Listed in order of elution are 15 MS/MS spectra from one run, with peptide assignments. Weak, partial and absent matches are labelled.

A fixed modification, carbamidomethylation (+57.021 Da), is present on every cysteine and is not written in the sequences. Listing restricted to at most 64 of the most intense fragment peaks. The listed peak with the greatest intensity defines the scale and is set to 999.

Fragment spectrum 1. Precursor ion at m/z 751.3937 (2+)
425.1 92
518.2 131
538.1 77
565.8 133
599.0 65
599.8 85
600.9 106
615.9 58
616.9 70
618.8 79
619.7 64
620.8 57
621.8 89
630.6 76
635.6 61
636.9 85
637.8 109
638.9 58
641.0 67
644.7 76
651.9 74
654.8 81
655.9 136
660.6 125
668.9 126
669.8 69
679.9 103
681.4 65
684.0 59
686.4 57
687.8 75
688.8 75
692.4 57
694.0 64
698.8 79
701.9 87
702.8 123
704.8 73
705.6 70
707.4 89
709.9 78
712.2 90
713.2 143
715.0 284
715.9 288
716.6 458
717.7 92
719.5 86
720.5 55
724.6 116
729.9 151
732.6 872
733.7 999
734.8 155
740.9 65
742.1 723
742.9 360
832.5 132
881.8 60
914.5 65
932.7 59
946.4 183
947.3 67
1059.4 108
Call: ELEAINGEKGNSIK (prob. 99%)
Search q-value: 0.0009
Labelled peaks: 518.2 y5 | 832.5 y8 +GEK | 946.4 y9 +N | 1059.4 y10 +I | 565.8 y11++ +A | 425.1 b4-H2O | 538.1 b5-H2O | 742.1 precursor-H2O++ | 947.3 y9 isotope

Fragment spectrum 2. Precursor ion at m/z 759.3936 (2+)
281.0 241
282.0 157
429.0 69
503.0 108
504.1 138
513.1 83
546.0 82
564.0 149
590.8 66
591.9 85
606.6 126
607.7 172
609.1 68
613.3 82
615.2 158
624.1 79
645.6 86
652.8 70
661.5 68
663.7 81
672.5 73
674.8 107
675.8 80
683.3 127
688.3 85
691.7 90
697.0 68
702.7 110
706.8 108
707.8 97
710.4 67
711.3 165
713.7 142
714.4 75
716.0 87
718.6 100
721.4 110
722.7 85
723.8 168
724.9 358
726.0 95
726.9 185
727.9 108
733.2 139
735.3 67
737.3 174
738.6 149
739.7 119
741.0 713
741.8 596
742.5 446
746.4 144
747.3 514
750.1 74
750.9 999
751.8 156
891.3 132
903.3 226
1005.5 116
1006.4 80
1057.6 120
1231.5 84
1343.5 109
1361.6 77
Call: RLNENFEQAQLR (prob. 90%)
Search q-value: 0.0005
Labelled peaks: 615.2 y5 | 891.3 y7 +FE | 1005.5 y8 +N | 1361.6 y11 +LNE | 513.1 b4 | 903.3 b7 +NFE | 1343.5 b11 | 1231.5 y10-NH3 | 609.1 b5-H2O | 1006.4 y8 isotope

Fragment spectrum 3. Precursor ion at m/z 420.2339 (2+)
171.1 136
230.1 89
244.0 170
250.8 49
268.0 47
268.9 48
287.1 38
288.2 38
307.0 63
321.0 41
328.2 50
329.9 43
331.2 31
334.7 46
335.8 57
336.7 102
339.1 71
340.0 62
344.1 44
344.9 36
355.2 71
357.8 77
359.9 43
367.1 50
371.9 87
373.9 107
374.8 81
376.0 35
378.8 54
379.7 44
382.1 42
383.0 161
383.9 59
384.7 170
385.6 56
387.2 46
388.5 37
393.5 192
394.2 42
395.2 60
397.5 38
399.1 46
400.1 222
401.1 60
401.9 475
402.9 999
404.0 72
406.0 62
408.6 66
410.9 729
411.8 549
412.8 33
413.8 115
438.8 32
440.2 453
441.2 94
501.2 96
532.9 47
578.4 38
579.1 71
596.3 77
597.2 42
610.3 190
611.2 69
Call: DNGIPVPK (prob. 85%)
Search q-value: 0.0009
Labelled peaks: 244.0 y2 +PK | 440.2 y4 +PV | 610.3 y6 +GI | 230.1 b2 +DN | 287.1 b3 +G | 400.1 b4 +I | 596.3 b6 +PV | 382.1 b4-H2O | 383.0 b4-NH3 | 410.9 precursor-H2O++ | 383.9 b4-NH3 isotope | 401.1 b4 isotope | 441.2 y4 isotope | 611.2 y6 isotope

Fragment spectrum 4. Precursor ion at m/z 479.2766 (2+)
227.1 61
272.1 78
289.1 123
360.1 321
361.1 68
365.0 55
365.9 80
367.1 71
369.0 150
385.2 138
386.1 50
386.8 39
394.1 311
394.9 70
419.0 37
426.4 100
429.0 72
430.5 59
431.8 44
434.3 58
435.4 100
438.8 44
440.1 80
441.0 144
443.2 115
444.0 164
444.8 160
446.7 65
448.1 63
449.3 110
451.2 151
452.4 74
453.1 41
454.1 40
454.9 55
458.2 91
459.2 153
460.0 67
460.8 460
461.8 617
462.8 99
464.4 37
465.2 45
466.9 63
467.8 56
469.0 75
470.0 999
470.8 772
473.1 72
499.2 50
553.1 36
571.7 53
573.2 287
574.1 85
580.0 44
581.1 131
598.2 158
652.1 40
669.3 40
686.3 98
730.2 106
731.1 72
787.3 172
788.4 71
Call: GITLNVANR (prob. 99%)
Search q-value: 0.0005
Labelled peaks: 289.1 y2 +NR | 360.1 y3 +A | 459.2 y4 +V | 573.2 y5 +N | 686.3 y6 +L | 787.3 y7 +T | 394.1 y7++ | 385.2 b4 | 499.2 b5 +N | 598.2 b6 +V | 367.1 b4-H2O | 470.0 precursor-H2O++ | 361.1 y3 isotope | 386.1 b4 isotope | 574.1 y5 isotope | 788.4 y7 isotope

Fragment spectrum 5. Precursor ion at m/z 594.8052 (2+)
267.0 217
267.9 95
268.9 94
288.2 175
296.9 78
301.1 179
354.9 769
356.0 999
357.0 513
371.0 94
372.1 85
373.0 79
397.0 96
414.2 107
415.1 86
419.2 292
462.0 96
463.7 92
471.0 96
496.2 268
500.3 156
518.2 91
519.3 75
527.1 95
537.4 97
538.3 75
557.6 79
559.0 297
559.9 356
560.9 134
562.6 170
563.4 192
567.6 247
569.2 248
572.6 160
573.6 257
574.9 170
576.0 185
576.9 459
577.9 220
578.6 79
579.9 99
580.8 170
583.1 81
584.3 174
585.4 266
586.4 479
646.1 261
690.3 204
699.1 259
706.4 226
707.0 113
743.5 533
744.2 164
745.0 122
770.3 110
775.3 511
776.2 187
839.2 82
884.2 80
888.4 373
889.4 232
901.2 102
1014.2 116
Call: NGEIEQVMIR (prob. 99%)
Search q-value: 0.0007
Labelled peaks: 288.2 y2 +IR | 419.2 y3 +M | 518.2 y4 +V | 646.1 y5 +Q | 775.3 y6 +E | 888.4 y7 +I | 301.1 b3 +NGE | 414.2 b4 +I | 770.3 b7 +EQV | 901.2 b8 +M | 1014.2 b9 +I | 397.0 b4-NH3 | 884.2 b8-NH3 | 500.3 y4-H2O or y8-H2O++ | 776.2 y6 isotope | 889.4 y7 isotope

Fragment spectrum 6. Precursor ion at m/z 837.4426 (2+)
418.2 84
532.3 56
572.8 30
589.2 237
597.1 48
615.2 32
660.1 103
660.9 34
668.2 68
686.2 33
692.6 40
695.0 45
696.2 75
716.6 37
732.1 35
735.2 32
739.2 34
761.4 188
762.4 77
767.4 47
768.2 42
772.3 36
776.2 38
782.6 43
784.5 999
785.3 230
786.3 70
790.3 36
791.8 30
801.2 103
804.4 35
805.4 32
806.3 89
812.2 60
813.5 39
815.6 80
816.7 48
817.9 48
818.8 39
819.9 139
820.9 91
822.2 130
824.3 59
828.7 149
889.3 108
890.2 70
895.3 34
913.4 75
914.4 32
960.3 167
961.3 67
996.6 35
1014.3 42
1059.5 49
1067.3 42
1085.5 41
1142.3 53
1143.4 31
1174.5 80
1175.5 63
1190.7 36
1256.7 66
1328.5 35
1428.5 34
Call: VSVTLDVAQTAGNATAR (prob. 99%)
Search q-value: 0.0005 | From protein: Uncharacterized protein (PMACD_LOCUS8814, A0A821THJ4)
Labelled peaks: 418.2 y4 | 532.3 y5 +N | 589.2 y6 +G | 660.1 y7 +A | 761.4 y8 +T | 889.3 y9 +Q | 960.3 y10 +A | 1059.5 y11 +V | 1174.5 y12 +D | 615.2 b6 | 913.4 b9 +VAQ | 1085.5 b11 +TA | 1256.7 b13 +GN | 767.4 b8-H2O | 895.3 b9-H2O | 828.7 precursor-H2O++ | 762.4 y8 isotope | 890.2 y9 isotope | 914.4 b9 isotope | 961.3 y10 isotope | 1175.5 y12 isotope

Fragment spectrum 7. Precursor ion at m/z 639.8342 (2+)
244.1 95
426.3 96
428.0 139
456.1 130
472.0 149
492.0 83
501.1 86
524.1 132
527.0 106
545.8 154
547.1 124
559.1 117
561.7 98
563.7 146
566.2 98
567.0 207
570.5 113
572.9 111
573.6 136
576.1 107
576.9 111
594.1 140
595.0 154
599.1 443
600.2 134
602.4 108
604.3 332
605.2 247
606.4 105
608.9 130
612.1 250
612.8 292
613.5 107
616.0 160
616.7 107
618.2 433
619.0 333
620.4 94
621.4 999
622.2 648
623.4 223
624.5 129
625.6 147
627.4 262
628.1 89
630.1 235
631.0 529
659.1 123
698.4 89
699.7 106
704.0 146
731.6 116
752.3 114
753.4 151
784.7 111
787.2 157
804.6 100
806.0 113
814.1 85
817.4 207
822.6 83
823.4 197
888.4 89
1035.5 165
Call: FGGGHAIFTFPK (prob. 99%)
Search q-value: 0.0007 | From protein: FAD/NAD(P)-binding domain-containing protein (PMACD_LOCUS8666, A0A821TG28)
Labelled peaks: 492.0 y4 | 752.3 y6 +IF | 823.4 y7 +A | 456.1 b5 | 527.0 b6 +A | 787.2 b8 +IF | 888.4 b9 +T | 1035.5 b10 +F | 244.1 y2 or b3-H2O | 631.0 precursor-H2O++

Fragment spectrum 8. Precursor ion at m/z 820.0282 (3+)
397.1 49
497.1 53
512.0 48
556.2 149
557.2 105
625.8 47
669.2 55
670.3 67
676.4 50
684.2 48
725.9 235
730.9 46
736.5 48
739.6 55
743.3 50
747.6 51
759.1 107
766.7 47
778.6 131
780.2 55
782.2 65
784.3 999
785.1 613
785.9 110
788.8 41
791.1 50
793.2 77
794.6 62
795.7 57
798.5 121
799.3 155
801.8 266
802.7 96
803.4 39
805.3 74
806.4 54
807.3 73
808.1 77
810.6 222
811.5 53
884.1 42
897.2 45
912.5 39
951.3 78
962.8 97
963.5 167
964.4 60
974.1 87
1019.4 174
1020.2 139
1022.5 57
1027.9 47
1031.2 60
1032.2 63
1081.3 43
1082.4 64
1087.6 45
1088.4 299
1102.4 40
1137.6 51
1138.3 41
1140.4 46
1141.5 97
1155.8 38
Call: SPVHIMDIEGEMFCKGDDYSK (prob. 90%)
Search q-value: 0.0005
Labelled peaks: 684.2 y6 | 625.8 y10++ | 962.8 y16++ | 1019.4 y17++ +I | 1088.4 y18++ +H | 725.9 y18+++ | 1137.6 y19++ +V | 759.1 y19+++ | 1022.5 b9 | 670.3 b12++ +GEM | 974.1 b17++

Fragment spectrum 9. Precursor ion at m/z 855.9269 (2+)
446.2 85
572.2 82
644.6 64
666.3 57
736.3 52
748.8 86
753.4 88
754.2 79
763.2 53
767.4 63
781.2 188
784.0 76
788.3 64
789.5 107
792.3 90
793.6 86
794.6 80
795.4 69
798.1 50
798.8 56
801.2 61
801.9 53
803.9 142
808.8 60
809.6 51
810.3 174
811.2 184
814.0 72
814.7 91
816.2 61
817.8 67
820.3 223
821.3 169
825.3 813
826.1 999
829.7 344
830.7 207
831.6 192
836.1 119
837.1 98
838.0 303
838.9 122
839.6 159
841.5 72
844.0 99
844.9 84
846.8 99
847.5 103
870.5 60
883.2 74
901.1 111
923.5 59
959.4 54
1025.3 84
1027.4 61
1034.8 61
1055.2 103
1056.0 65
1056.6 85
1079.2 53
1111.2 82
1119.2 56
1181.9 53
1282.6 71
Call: GCVIAADTLGSYGSLAR (prob. 90%)
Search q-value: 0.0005
Labelled peaks: 446.2 y4 | 666.3 y6 +YG | 753.4 y7 +S | 810.3 y8 +G | 923.5 y9 +L | 572.2 b6 | 788.3 b8 +DT | 736.3 y7-NH3 | 792.3 y8-H2O | 883.2 b9-H2O | 1027.4 b11-H2O | 846.8 precursor-H2O++

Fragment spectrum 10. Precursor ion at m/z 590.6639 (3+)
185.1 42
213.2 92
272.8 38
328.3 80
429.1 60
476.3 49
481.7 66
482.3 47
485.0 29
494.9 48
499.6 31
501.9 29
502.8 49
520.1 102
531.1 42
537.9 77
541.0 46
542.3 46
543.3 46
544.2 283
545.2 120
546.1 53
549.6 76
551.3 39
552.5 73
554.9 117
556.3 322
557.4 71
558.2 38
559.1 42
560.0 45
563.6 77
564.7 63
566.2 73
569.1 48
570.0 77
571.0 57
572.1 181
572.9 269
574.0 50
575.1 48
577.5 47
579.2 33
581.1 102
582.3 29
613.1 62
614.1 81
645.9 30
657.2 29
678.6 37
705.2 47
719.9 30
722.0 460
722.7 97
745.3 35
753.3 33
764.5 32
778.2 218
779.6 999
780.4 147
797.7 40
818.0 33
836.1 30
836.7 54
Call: VLDPFTVKPLDEAAVR (prob. 98%)
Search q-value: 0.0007
Labelled peaks: 722.0 y13++ | 779.6 y14++ +D | 520.1 y14+++ | 213.2 b2 +VL | 572.1 b5 +DPF | 556.3 b10++

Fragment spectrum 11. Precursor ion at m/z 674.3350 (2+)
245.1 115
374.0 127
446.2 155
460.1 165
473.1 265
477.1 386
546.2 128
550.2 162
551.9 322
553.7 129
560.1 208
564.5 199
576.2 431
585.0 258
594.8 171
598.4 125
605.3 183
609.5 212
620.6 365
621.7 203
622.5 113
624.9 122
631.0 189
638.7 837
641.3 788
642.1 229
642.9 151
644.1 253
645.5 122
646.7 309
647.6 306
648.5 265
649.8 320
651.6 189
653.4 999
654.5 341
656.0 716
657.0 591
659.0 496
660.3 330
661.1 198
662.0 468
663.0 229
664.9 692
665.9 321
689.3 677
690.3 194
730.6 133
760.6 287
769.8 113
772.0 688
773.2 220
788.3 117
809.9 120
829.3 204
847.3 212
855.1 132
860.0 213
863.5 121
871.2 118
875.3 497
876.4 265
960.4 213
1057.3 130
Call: [Acetyl]-SDEVSVIVDAGSK (prob. 99%)
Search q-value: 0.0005
Labelled peaks: 477.1 y5 | 576.2 y6 +V | 689.3 y7 +I | 788.3 y8 +V | 875.3 y9 +S | 374.0 b3 +[Acetyl]-SDE | 473.1 b4 +V | 560.1 b5 +S | 871.2 b8 +VIV | 1057.3 b10 +DA | 460.1 y5-NH3 | 664.9 precursor-H2O++ | 690.3 y7 isotope | 876.4 y9 isotope

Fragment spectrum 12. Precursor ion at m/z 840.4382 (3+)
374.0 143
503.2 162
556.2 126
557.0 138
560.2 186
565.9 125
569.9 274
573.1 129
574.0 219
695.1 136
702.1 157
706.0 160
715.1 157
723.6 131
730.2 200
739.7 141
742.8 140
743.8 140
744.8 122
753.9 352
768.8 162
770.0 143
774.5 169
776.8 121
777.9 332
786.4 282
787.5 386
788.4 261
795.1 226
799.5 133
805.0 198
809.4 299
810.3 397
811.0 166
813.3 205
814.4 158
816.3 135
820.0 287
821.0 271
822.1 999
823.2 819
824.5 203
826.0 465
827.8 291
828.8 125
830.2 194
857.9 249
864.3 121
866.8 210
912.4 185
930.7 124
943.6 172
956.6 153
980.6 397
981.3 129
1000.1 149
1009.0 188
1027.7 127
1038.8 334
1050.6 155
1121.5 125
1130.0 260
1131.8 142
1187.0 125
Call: LISVIGDEDTCVGFLLGGIGEINK (prob. 90%)
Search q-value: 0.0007 | From protein: V-type proton ATPase subunit F (PIBRA_LOCUS12180, A0A9P0TQ06)
Labelled peaks: 503.2 y4 | 560.2 y5 +G | 787.5 y8 +GGI | 753.9 b14++ | 810.3 b15++ +L | 980.6 b19++ | 1009.0 b20++ +G | 1187.0 b23++ +EIN | 809.4 b8-H2O

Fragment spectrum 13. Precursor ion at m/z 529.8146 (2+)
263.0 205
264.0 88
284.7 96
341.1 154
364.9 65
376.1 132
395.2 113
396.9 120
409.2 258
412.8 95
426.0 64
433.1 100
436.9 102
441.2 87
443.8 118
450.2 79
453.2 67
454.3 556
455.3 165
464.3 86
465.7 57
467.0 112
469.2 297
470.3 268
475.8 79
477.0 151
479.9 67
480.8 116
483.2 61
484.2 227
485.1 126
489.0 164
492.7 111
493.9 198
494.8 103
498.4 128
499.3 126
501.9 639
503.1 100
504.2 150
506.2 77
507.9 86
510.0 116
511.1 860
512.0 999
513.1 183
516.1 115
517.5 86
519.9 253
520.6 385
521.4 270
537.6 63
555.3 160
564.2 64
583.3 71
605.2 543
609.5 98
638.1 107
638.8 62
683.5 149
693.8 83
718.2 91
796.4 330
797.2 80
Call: GVALLTQLPF (prob. 99%)
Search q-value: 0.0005
Labelled peaks: 263.0 y2 +PF | 376.1 y3 +L | 504.2 y4 +Q | 605.2 y5 +T | 718.2 y6 +L | 341.1 b4 | 454.3 b5 +L | 555.3 b6 +T | 796.4 b8 +QL | 520.6 precursor-H2O++ | 455.3 b5 isotope | 797.2 b8 isotope

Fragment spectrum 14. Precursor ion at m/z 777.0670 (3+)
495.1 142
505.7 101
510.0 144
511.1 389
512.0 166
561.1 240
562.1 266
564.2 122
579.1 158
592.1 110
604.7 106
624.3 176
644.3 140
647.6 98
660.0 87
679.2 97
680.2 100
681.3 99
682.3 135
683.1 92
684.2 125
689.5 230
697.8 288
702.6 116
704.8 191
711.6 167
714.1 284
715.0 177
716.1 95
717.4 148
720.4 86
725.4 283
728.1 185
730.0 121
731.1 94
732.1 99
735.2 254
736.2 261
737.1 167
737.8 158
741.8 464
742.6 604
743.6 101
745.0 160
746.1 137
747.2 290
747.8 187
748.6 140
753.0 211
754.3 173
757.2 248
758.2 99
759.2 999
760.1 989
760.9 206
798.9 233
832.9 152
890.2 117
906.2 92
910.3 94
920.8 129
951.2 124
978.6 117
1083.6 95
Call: VM[Oxidation]PFACDIALIFVTSPISFGK (prob. 50%)
Labelled peaks: 735.2 y7 | 747.2 y14++ | 511.1 b9++ | 624.3 b11++ +LI | 697.8 b12++ +F | 890.2 b16++

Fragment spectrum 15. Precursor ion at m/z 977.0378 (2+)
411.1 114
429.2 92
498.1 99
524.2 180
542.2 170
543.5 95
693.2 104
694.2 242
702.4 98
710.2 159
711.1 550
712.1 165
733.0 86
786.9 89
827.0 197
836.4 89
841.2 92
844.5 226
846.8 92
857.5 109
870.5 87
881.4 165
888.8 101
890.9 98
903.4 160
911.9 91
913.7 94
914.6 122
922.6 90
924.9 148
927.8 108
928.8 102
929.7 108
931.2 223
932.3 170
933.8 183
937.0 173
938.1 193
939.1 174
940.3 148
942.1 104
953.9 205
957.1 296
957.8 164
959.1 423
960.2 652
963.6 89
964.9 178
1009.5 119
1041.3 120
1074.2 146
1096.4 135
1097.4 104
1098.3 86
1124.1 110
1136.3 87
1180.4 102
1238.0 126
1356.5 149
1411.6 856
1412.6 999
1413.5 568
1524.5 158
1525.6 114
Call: TLDVLPFAAIMAIVTSYK (prob. 99%)
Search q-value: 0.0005
Labelled peaks: 498.1 y4 | 710.2 y6 +IV | 1096.4 y10 | 1411.6 y13 +PFA | 429.2 b4 | 542.2 b5 +L | 857.5 b8 +PFA | 1041.3 b10 +AI | 1356.5 b13 +MAI | 693.2 y6-NH3 | 411.1 b4-H2O | 524.2 b5-H2O | 1097.4 y10 isotope

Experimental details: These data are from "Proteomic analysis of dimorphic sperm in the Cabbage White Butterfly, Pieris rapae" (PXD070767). Sample: Pieris rapae rapae. The study characterizes the sperm proteome of the Cabbage White butterfly, comparing fertilizing eupyrene sperm with anucleate apyrene sperm. Sperm morphs were separated by panning from wild-caught adult males, pooled three males per biological replicate (six per morph), and analyzed label-free with technical replicates. Sample conditions: health: wild-caught adult male. Enzyme used for proteolysis: trypsin. Acquisition details: instrument Orbitrap Fusion Lumos, fragmentation CID. Low-resolution MS/MS; allow 0.5 m/z on fragment masses.